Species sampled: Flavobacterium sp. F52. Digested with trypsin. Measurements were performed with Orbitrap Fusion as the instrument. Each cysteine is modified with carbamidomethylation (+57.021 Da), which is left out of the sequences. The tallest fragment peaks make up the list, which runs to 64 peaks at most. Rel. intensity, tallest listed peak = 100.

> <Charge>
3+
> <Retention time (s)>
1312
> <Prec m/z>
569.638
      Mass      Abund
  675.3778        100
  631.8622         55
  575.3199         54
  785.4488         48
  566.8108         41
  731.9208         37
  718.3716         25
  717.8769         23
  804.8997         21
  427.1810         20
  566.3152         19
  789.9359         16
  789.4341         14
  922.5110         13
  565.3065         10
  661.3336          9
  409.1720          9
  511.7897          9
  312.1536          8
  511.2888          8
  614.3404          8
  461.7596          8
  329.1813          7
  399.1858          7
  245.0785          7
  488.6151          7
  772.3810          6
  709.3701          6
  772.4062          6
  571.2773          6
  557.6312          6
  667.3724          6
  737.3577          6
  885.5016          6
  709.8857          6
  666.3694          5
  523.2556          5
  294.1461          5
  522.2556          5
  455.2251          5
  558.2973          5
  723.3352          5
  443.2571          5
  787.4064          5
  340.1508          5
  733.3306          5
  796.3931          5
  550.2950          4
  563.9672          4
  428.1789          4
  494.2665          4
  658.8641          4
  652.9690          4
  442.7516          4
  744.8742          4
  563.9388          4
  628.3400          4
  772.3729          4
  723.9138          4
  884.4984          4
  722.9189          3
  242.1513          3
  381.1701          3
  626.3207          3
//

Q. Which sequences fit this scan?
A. EDLSIQVHPNDKLAK, 0.99

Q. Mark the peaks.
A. 242.1513 is int. IQ, 245.0785 is b2+, 329.1813 is int. SIQ, 340.1508 is b3-H2O+, 427.1810 is b4-H2O+, 455.2251 is int. PNDK, 461.7596 is y8++, 511.2888 is y9++, 511.7897 is y9++ iso1, 563.9672 is precursor-NH3+++, 566.3152 is y10-H2O++, 566.8108 is y10-NH3++, 575.3199 is y10++, 631.8622 is y11++, 666.3694 is y12-H2O++, 675.3778 is y12++, 722.9189 is y13-H2O++, 731.9208 is y13++, 785.4488 is y7+, 789.4341 is y14++, 789.9359 is y14++ iso1, 922.5110 is y8+

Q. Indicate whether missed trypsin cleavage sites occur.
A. Yes: after K12 (1 in all).

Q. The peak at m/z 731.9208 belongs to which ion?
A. Ion: y13++. m/z: 731.9208. Corresponds to the last 13 residues (LSIQVHPNDKLAK), charge 2+.